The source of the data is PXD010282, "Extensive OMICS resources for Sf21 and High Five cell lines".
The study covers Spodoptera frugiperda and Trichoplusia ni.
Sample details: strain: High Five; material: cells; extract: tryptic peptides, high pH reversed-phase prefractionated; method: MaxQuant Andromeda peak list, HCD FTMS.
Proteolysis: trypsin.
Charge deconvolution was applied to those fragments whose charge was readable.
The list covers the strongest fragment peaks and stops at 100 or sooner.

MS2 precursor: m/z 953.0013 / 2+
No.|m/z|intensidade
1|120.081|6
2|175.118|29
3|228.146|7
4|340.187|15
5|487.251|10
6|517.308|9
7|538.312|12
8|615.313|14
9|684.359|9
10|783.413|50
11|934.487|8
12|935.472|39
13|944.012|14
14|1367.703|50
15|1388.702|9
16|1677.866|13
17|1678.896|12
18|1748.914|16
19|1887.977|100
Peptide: RAPAAAPPPLMEGEALASR (90%)
Modified residues: none
Elemental formula: C82H137N25O25S
Theoretical neutral mass: 1903.9938 Da
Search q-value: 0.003
Neutral mass: 1903.988 Da
Order taken from the database: P3-A6, P7-E14, A15-S18
Ions assigned: 175.118 is y1, 228.146 is b2, 517.308 is y5, 538.312 is b6, 684.359 is y13 2+, 944.012 is p-H2O 2+, 1367.703 is y13, 1388.702 is b14, 1677.866 is y17, 1748.914 is y18